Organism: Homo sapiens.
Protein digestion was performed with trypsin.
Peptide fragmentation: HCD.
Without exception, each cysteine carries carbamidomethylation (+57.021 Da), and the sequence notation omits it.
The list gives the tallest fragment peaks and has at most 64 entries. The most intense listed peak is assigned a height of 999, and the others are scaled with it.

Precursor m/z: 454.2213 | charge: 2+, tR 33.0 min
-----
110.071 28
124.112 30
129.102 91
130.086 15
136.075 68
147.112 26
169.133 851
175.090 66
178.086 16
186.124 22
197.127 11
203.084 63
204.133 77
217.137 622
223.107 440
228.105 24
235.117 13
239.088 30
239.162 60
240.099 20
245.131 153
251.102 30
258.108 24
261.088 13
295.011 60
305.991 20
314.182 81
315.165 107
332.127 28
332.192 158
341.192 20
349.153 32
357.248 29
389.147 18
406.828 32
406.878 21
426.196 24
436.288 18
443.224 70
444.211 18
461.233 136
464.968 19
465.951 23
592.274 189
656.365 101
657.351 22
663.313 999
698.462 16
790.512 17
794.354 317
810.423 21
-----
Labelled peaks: 147.112 y1+ +K; 204.133 y2+ +G; 332.192 y3+ +Q; 461.233 y4+ +E; 592.274 y5+ +M; 663.313 y6+ +A; 794.354 y7+ +M; 245.131 b2+ +LM; 129.102 y1-H2O+; 130.086 y1-NH3+; 186.124 y2-H2O+; 314.182 y3-H2O+; 315.165 y3-NH3+; 443.224 y4-H2O+; 444.211 y4-NH3+; 217.137 a2+; 175.090 internal MA-CO; 203.084 internal MA; 240.099 internal EQ-H2O; 258.108 internal EQ; 261.088 internal ME; 332.127 internal AME; 389.147 internal MEQ
ID: LMAMEQGK
Posterior probability: 0.99
Modifications: none | Molecular formula: C37H66N10O12S2 | Monoisotopic mass: 906.4303 Da | Precursor error: -2.5 ppm | Explained intensity: 61% | Backbone bonds with an ion: 7 of 7 | From protein: N-terminal EF-hand calcium-binding protein 2 (NECAB2, Q7Z6G3) | Residues: 227-234 | Order not fixed by the main ion series: none